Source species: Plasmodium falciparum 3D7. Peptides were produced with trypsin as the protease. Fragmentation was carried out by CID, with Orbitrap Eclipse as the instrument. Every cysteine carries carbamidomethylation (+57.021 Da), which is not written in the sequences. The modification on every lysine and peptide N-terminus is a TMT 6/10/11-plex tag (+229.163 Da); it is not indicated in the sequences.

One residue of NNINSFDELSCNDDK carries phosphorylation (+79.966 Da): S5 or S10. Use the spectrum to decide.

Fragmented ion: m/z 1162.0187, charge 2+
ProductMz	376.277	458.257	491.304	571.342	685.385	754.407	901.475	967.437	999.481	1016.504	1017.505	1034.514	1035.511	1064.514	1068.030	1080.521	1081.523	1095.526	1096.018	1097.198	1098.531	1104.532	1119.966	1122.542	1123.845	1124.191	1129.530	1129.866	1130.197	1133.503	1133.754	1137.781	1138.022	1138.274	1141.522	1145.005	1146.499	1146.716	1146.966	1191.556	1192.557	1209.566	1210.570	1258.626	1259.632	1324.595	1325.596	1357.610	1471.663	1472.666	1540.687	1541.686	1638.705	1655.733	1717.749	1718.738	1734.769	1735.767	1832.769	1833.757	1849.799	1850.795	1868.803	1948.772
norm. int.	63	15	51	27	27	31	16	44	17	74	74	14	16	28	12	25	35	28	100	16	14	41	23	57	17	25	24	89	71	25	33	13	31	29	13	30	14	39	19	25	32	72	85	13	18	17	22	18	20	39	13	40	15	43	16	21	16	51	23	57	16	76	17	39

Judged by y6 at 967.437, y7 at 1080.521 and y8 at 1209.566, the fit is to S5 and not to S10. Site: S5. Peptide: NNINS(+79.97)FDELSCNDDK.

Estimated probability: 99%
Fragment matches:
* 376.277 = y1
* 491.304 = y2
* 967.437 = y6
* 1080.521 = y7
* 1209.566 = y8
* 1324.595 = y9
* 1471.663 = y10
* 458.257 = b2
* 571.342 = b3
* 685.385 = b4
* 1191.556 = y8-H2O
* 1540.687 = y11-H3PO4
* 754.407 = b5-H3PO4
* 901.475 = b6-H3PO4
* 1016.504 = b7-H3PO4
* 1258.626 = b9-H3PO4
* 1734.769 = b13-H3PO4
* 1849.799 = b14-H3PO4
* 1017.505 = b7-H3PO4 M+1
* 1192.557 = y8-H2O M+1
* 1210.570 = y8 M+1
* 1259.632 = b9-H3PO4 M+1
* 1325.596 = y9 M+1